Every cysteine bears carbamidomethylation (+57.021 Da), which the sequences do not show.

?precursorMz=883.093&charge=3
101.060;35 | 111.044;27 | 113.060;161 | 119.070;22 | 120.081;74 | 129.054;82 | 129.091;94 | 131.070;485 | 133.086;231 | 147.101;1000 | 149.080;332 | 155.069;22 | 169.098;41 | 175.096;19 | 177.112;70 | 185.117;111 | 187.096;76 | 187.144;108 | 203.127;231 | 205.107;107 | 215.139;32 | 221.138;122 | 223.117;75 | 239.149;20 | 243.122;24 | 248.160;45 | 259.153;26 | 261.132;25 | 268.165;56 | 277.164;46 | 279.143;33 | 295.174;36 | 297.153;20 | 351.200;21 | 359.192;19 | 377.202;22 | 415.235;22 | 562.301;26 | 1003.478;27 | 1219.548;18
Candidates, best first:
- TIPAVFFFGDSVFDTGNNNNLETK 0.60
Explained peaks: 187.144 = a2; 120.081 = imm. F; 248.160 = y2; 215.139 = b2; 1003.478 = y9; 377.202 = y3; 359.192 = y3-H2O; 1219.548 = y11

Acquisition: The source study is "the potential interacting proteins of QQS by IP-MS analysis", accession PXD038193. Sampled organism(s): Arabidopsis thaliana. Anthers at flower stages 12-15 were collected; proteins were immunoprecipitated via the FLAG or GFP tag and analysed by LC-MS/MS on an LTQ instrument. The sample: material: anthers; time: flower stage 12-15; genotype: QQS overexpression (35S:QQS-GFP); extract: anti-GFP immunoprecipitation. Digestion enzyme: trypsin. For these measurements the instrument was LTQ and fragmentation was done by HCD.